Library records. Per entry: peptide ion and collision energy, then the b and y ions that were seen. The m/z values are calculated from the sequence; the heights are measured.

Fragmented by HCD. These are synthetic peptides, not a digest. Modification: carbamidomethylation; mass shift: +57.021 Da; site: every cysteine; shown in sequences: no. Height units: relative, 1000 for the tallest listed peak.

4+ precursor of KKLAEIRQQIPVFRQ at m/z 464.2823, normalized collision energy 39
```text
129.102,470 b2^2
147.076,130 y1
257.197,90 b2
303.178,30 y2
323.206,80 b8^3
323.687,90 y5^2
370.281,30 b3
420.277,40 b7^2
441.318,20 b4
450.246,330 y3
484.306,190 b8^2
533.311,20 y13^3
548.335,390 b9^2
549.314,260 y4
570.361,40 b5
576.009,30 y14^3
604.877,40 b10^2
646.367,1000 y5
683.445,20 b6
```

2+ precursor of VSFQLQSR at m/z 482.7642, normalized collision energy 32
```text
175.119,220 y1
187.108,240 b2
262.151,180 y2
389.714,90 y6^2
390.210,400 y3
433.230,10 y7^2
462.235,20 b4
503.294,990 y4
631.352,810 y5
778.421,890 y6
865.453,1000 y7
```

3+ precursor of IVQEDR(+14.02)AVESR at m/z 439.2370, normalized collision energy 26
```text
213.160,60 b2
262.151,60 y2
366.212,30 y6^2
391.194,10 y3
423.725,50 y7^2
488.246,110 y8^2
552.276,1000 y9^2
601.810,440 y10^2
```

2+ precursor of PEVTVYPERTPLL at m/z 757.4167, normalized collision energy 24
```text
132.102,68 y1
227.103,169 b2
245.186,254 y2
326.171,220 b3
342.239,68 y3
427.219,136 b4
526.287,136 b5
635.327,1000 b11^2
689.350,119 b6
691.869,542 b12^2
825.483,339 y7
988.546,322 y8
1087.615,68 y9
1172.595,34 b10
1188.662,119 y10
1269.647,339 b11
1287.731,51 y11
1382.731,34 b12
```

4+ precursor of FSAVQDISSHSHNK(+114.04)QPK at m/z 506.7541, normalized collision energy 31
```text
147.113,60 y1
235.108,180 b2
244.166,270 y2
306.145,90 b3
364.706,10 y5^2
372.224,20 y3
405.213,100 b4
421.878,40 y10^3
433.236,20 y6^2
459.573,50 y11^3
476.752,50 y7^2
497.915,30 y12^3
533.272,30 b5
540.601,80 y13^3
545.281,150 y8^2
573.624,110 y14^3
588.797,160 y9^2
597.303,50 y15^3
614.362,30 y4
626.314,50 y16^3
626.634,40 b16^3
632.313,1000 y10^2
648.299,130 b6
688.855,310 y11^2
728.405,80 y5
746.369,750 y12^2
810.398,560 y13^2
859.932,150 y14^2
865.464,60 y6
952.496,80 y7
1089.555,20 y8
```

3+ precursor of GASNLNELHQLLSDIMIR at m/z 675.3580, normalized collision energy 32
```text
129.066,330 b2
175.119,190 y1
216.098,170 b3
288.203,80 y2
330.141,60 b4
367.697,10 y6^2
419.243,190 y3
424.239,10 y7^2
443.225,110 b5
468.730,30 b9^2
532.328,480 y4
532.760,20 b10^2
589.302,10 b11^2
613.340,430 y10^2
647.354,240 y5
669.882,150 y11^2
734.387,1000 y6
791.424,630 y13^2
847.471,600 y7
847.967,370 y14^2
904.988,170 y15^2
936.453,80 b9
948.504,310 y16^2
960.555,380 y8
1064.512,20 b10
1088.613,350 y9
1177.596,30 b11
1225.672,200 y10
1338.756,40 y11
1581.842,10 y13
```

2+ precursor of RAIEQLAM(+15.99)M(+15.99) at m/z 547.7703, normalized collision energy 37
```text
166.053,910 y1
228.146,40 b2
299.669,130 b5^2
313.089,860 y2
341.230,140 b3
356.211,90 b6^2
384.126,170 y3
391.730,40 b7^2
470.272,470 b4
497.210,30 y4
598.331,1000 b5
711.415,710 b6
782.452,840 b7
929.487,130 b8
```

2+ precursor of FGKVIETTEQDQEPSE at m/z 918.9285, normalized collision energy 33
```text
148.060,30 y1
235.092,330 y2
332.145,1000 y3
333.192,80 b3
432.261,150 b4
461.188,40 y4
545.345,120 b5
589.246,20 y5
624.809,10 b11^2
674.387,100 b6
704.273,20 y6
775.435,50 b7
832.332,40 y7
876.483,30 b8
961.375,20 y8
1005.525,40 b9
1133.584,30 b10
1248.611,50 b11
1376.669,30 b12
1505.712,80 b13
```

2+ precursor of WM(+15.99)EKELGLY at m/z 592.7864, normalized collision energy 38
```text
182.081,1000 y1
295.165,160 y2
334.122,210 b2
352.187,10 y3
463.165,120 b3
591.260,40 b4
720.302,90 b5
722.408,50 y6
851.451,70 y7
890.408,150 b7
998.486,50 y8
1003.492,20 b8
```

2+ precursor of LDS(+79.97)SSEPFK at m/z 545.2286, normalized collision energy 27
```text
147.113,270 y1
229.118,780 b2
294.181,110 y2
391.234,1000 y3
396.117,180 b3
488.687,80 y8^2
520.277,130 y4
607.309,350 y5
694.341,430 y6
699.223,70 b6
796.276,20 b7
861.339,850 y7
976.366,860 y8
```

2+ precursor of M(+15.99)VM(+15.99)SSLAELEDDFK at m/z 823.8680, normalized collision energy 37
```text
147.113,310 y1
247.111,770 b2
294.181,1000 y2
394.146,470 b3
409.208,420 y3
481.179,50 b4
524.235,590 y4
568.211,20 b5
653.278,580 y5
681.295,20 b6
752.332,20 b7
766.362,670 y6
895.404,400 y7
966.441,710 y8
1079.526,300 y9
1166.558,230 y10
1253.590,330 y11
1400.625,60 y12
```